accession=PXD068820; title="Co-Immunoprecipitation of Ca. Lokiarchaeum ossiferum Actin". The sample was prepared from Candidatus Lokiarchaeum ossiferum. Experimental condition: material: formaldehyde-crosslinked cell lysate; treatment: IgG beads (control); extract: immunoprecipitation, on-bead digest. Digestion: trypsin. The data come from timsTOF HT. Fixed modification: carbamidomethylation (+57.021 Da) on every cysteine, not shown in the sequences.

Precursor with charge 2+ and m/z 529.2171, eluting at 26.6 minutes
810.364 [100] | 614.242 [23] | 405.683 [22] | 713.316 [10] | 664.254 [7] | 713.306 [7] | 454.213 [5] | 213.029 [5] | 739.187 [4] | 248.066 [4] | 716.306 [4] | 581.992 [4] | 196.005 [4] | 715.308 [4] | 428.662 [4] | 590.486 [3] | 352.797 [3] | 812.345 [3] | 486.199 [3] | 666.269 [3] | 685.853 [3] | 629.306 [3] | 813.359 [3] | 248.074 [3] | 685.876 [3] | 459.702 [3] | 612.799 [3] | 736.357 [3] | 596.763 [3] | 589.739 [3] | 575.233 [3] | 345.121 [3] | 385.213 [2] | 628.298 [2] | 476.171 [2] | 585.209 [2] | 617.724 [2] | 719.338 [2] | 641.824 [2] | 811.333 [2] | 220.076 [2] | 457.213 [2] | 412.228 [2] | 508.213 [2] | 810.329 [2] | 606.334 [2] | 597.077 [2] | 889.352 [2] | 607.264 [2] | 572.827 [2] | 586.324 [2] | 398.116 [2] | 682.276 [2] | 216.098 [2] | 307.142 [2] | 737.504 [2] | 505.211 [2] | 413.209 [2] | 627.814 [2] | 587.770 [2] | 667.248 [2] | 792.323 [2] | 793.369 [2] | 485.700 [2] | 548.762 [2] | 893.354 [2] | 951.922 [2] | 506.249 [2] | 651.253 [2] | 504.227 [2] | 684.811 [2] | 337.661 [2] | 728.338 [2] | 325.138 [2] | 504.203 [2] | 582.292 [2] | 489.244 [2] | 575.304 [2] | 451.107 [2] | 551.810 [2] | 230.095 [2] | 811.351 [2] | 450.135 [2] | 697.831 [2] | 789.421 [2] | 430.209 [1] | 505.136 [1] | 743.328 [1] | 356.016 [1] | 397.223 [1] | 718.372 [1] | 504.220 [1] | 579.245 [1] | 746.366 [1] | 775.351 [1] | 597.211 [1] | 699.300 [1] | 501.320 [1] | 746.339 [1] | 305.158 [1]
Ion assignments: y2 at 307.142; y3 at 454.213; y4 at 614.242; y5 at 713.306; y6 at 810.364; y6^2 at 405.683; y7^2 at 485.700; b2 at 248.074; b3 at 345.121; y4-NH3 at 597.211; a2 at 220.076; internal PVCF at 504.227; internal PVCFC at 664.254
Match: SCPVCFCK
How sure: 99%
PTMs: only the fixed ones
Precursor error: +0.5 ppm
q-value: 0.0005
Measured neutral mass: 1056.420 Da
Stretches of unproven order: C7-K8